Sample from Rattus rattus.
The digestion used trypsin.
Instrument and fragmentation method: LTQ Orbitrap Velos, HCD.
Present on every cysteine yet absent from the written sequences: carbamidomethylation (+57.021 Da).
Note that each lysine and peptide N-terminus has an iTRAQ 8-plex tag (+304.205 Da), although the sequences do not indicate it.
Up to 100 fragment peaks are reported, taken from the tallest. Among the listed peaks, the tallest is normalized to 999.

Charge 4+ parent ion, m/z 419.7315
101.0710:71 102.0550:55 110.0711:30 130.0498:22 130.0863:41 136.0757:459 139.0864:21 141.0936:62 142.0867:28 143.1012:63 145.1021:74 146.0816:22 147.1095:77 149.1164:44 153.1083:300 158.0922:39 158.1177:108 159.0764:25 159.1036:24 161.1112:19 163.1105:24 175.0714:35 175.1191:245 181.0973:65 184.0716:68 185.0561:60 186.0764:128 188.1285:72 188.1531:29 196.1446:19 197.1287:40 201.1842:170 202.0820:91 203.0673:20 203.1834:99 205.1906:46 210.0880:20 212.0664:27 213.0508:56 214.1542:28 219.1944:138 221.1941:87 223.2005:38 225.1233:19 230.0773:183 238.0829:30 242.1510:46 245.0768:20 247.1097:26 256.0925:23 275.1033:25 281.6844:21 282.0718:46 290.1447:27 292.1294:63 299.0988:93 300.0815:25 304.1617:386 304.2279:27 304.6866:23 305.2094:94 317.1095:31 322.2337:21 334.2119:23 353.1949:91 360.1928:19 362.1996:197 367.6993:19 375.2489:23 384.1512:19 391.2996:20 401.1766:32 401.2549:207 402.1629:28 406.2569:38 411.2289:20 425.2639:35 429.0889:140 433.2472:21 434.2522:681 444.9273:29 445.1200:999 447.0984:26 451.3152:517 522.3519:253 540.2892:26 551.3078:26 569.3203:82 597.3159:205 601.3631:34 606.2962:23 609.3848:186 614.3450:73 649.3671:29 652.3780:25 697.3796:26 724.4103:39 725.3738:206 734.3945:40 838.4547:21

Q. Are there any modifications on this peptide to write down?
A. Nope.

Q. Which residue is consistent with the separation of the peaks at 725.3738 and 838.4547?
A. The separation is 113.0809, consistent with leucine or isoleucine (L/I) at residue mass 113.0841.

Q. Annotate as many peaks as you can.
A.
451.3152: y1 +K
522.3519: y2 +A
609.3848: y3 +S
724.4103: y4 +D
434.2522: b1 +E
597.3159: b2 +Y
725.3738: b3 +Q
838.4547: b4 +L
406.2569: a1
569.3203: a2
697.3796: a3
299.0988: int. NDS-H2O
317.1095: int. NDS
101.0710: immonium Q
102.0550: immonium E
136.0757: immonium Y
305.2094: whole tag

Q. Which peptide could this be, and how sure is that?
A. EYQLNDSAK
Confidence: firm, 99%

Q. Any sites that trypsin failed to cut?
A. Missed sites: 0.